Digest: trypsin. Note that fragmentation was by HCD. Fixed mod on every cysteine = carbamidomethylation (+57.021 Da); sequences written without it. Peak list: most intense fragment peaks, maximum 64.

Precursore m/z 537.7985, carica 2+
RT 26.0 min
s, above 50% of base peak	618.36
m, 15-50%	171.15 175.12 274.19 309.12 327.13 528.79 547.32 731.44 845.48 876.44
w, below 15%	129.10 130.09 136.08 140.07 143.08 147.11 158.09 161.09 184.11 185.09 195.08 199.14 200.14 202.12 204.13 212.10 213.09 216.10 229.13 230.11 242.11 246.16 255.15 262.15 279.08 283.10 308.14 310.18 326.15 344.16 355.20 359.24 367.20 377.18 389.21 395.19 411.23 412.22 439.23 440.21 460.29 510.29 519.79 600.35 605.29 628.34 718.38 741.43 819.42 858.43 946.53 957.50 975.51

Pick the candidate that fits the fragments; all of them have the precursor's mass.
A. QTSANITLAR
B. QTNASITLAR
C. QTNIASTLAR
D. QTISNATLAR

Candidate C. Matching b and y ions: 7 for A, 9 for B, 11 for C and 7 for D.

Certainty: secure
Ion assignments: y1-NH3 (158.09), y1 (175.12), a2 (202.12), b2-H2O (212.10), b2-NH3 (213.09), int(TN) (216.10), y2-NH3 (229.13), b2 (230.11), y2 (246.16), b3-H2O (326.15), b3-NH3 (327.13), b3 (344.16), y3 (359.24), b4-H2O (439.23), b4-NH3 (440.21), y4 (460.29), p-H2O(2+) (528.79), y5 (547.32), y6-H2O (600.35), y6 (618.36), y7 (731.44), y8 (845.48), y9 (946.53)